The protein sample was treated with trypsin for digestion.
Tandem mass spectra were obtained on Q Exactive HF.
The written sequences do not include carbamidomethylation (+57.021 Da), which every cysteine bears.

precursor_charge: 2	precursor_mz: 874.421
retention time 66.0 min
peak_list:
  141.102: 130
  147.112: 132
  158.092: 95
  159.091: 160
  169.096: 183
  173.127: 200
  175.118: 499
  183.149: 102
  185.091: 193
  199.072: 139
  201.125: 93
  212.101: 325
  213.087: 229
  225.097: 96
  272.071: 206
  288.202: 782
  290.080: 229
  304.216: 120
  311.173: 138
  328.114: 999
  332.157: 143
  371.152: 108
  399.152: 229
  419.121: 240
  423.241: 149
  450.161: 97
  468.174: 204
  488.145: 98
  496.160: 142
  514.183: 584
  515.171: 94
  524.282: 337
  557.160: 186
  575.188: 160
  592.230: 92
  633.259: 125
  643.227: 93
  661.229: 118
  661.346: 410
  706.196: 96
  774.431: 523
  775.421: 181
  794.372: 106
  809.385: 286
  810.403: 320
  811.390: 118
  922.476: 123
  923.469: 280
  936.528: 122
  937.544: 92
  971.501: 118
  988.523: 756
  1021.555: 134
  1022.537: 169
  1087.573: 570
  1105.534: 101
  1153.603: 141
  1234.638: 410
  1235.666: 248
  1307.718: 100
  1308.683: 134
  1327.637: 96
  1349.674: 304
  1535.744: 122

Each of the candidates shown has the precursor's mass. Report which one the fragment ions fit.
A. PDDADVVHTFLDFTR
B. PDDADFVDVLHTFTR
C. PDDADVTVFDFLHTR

The answer is B. Count the b and y ions that match: 9 for A, 14 for B and 8 for C.

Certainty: 99%
Peak annotations:
m/z 328.11: b3
m/z 988.52: y8
m/z 514.18: b5
m/z 1087.57: y9
m/z 774.43: y6
m/z 175.12: y1
m/z 1234.64: y10
m/z 661.35: y5
m/z 524.28: y4
m/z 1349.67: y11
m/z 399.15: b4
m/z 213.09: b2
m/z 185.09: a2
m/z 423.24: y3
m/z 496.16: b5-18
m/z 1535.74: y13
m/z 971.50: y8-17
m/z 158.09: y1-17
m/z 643.23: b6-18